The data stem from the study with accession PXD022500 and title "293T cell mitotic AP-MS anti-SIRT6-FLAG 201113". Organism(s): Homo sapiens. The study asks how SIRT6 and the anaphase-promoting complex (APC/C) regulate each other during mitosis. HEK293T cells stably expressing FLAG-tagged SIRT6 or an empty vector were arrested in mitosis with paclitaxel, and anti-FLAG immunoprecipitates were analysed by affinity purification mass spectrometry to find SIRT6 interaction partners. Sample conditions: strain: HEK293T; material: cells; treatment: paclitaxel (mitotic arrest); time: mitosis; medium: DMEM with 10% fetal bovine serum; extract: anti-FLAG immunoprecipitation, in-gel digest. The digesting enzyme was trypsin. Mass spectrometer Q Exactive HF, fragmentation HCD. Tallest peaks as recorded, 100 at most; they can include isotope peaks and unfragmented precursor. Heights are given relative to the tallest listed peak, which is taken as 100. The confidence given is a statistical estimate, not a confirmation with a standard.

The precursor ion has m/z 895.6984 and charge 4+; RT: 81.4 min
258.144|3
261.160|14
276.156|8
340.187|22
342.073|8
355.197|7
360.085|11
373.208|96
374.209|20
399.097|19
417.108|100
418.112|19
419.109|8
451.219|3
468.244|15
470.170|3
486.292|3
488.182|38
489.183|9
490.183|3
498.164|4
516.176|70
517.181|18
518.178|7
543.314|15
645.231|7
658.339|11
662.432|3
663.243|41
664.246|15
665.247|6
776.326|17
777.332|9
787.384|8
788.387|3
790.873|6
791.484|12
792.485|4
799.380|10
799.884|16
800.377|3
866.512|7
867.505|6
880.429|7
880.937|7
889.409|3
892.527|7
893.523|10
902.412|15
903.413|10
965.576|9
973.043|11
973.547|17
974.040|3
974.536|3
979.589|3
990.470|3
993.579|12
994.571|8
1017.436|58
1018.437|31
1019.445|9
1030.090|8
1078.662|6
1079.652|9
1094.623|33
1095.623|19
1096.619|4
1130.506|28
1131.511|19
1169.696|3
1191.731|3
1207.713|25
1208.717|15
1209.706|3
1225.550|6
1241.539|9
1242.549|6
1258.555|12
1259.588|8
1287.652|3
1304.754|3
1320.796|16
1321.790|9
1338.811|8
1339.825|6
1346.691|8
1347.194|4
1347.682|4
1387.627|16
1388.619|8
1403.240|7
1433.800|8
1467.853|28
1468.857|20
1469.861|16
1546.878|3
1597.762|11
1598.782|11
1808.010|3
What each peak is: y2 (276.16), y3 (373.21), y4 (486.29), y5 (543.31), y6 (658.34), y7 (787.38), y8 (902.41), y9 (1017.44), y10 (1130.51), y12 (1387.63), y14 (1597.76), y14^2 (799.38), b3 (360.09), b4 (417.11), b5 (516.18), b6 (663.24), b7 (776.33), b8 (889.41), b9 (990.47), y2-H2O (258.14), y3-H2O (355.20), y11-NH3 (1241.54), y14-NH3^2 (790.87), b3-H2O (342.07), b4-H2O (399.10), b5-H2O (498.16), b6-H2O (645.23), a5 (488.18), int. FL (261.16), int. EPL (340.19), int. PLEQ (468.24), int. PRPVIV (662.43), y3 isotope (374.21), b4 isotope (418.11), a5 isotope (489.18), a5 2nd isotope (490.18), b5 isotope (517.18), b6 isotope (664.25), b6 2nd isotope (665.25), b7 isotope (777.33), y7 isotope (788.39), y14^2 isotope (799.88), y8 isotope (903.41), y9 isotope (1018.44), y9 2nd isotope (1019.45), y10 isotope (1131.51), y11-NH3 isotope (1242.55), y12 isotope (1388.62)
Candidates:
- C[+39.9949]SEGVFLLTTTPRPVIVEPLEQLDDEDGLPEK (confidence 70%)
- anything else (confidence 30%)
Neutral mass: 3578.764 Da